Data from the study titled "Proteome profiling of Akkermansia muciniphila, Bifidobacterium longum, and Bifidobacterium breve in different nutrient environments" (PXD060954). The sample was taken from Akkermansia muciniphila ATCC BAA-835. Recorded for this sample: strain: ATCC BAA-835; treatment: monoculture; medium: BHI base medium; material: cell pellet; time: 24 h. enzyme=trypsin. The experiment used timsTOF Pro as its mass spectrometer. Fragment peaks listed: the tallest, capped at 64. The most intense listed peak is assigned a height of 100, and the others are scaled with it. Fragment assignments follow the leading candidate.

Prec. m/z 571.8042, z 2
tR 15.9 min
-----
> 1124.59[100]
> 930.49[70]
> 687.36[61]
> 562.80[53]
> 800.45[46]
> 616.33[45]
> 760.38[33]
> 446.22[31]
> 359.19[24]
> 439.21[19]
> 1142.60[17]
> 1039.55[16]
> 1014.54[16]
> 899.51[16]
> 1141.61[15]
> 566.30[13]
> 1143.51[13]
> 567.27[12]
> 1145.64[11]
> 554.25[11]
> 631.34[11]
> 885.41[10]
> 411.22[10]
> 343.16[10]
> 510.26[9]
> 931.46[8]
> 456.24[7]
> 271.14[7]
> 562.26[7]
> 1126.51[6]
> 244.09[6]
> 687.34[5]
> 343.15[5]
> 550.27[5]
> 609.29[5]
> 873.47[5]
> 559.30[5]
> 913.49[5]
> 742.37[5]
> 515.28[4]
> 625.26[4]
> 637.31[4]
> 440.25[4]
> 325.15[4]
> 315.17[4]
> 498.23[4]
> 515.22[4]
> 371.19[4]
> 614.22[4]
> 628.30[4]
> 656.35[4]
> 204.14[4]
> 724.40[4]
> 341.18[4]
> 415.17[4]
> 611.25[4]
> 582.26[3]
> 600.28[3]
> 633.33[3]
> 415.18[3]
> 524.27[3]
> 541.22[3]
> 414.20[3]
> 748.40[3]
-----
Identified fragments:
359.19 → y3
446.22 → y4
559.30 → y5
616.33 → y6
687.36 → y7
800.45 → y8
899.51 → y9
1014.54 → y10
244.09 → b2
343.16 → b3
456.24 → b4
341.18 → y3-H2O
325.15 → b3-H2O
439.21 → b4-NH3
510.26 → b5-NH3
567.27 → b6-NH3
315.17 → a3
562.80 → prec-H2O(2+)
1142.60 → prec
First choice: QDVLAGLSPDK
P(correct): 99%
Could also be: n/a
Chemical formula: C49H83N13O18; Intensity explained: 46%; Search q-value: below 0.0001; From protein: Uncharacterized protein (Amuc_0536, B2UP04); Protein positions: 247-257; Protein's organism: Akkermansia muciniphila; Measured neutral mass: 1141.594 Da